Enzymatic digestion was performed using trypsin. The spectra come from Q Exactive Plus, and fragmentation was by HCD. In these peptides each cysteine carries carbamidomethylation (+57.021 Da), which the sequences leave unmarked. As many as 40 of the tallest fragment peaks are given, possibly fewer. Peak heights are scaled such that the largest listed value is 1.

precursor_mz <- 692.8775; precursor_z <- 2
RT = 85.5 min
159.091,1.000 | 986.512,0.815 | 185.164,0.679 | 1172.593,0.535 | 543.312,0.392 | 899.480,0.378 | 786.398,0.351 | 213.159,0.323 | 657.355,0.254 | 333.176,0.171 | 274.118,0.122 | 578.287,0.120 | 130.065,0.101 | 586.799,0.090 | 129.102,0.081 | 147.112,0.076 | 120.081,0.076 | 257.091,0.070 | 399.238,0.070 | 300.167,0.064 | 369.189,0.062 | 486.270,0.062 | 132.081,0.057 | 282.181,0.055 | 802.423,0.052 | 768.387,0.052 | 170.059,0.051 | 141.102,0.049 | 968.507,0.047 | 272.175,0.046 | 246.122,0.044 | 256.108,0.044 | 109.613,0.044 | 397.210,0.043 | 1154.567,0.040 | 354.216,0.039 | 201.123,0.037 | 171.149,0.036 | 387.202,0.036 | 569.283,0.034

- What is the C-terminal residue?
  Lysine [K].

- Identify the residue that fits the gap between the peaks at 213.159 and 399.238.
  The gap comes to 186.079. The residue that fits is tryptophan (W), residue mass 186.079.

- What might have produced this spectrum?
  #1 VLWSLENPLGEK (confidence 99%)

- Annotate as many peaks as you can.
  - 129.102: y1-H2O
- 147.112: y1
- 159.091: immonium W
- 185.164: a2
- 201.123: int(SL)
- 213.159: b2
- 246.122: int(WS-CO)
- 256.108: int(WS-H2O)
- 274.118: int(WS)
- 333.176: y3
- 369.189: int(LWS-H2O)
- 387.202: int(LWS)
- 397.210: int(PLGE)
- 399.238: b3
- 486.270: b4
- 543.312: y5
- 578.287: y10-NH3^2
- 586.799: y10^2
- 657.355: y6
- 768.387: y7-H2O
- 786.398: y7
- 899.480: y8
- 968.507: y9-H2O
- 986.512: y9
- 1172.593: y10

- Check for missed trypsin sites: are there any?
  It has none.

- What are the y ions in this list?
  y1, y3, y5, y6, y7, y8, y9 and y10.

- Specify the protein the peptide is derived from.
  DUF3598 domain-containing protein (Mp_3g21680, A0AAF6B3B5), residues 277 to 288 (shared; other genes: 1).

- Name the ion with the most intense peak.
  The signal at m/z 159.091 is annotated immonium W: the immonium ion of tryptophan.